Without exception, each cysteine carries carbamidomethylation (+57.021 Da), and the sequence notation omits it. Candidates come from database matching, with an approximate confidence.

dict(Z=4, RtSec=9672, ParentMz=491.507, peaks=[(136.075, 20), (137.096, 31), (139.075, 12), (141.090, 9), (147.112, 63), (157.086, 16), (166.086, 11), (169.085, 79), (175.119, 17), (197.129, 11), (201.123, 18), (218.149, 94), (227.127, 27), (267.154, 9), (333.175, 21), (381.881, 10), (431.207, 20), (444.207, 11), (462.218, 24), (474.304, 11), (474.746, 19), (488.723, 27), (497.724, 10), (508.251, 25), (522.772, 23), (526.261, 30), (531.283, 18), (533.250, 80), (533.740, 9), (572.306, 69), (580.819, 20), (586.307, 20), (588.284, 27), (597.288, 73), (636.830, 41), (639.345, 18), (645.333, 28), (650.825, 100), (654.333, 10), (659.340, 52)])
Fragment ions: 147.112 is y1, 201.123 is y2-NH3, 218.149 is y2, 333.175 is y3, 444.207 is y4-H2O, 462.218 is y4, 526.261 is b5-H2O, 533.250 is y5, 588.284 is y11-H2O²⁺, 597.288 is y11²⁺, 639.345 is b6-H2O
ID: QLSQSLLPAIVELAEDAK with a calcium ion in place of two protons (+37.947 Da); the site is not settled (confidence 0.40)
Measured neutral mass: 1961.999 Da

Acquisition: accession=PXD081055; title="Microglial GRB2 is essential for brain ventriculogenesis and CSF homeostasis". The specimen is from Mus musculus. Conditions of this sample: material: whole brain; genotype: wild type (Grb2 fl/fl control). The peptides come from proteins digested with trypsin. The instrument in this experiment was Q Exactive Plus; ions were fragmented by HCD.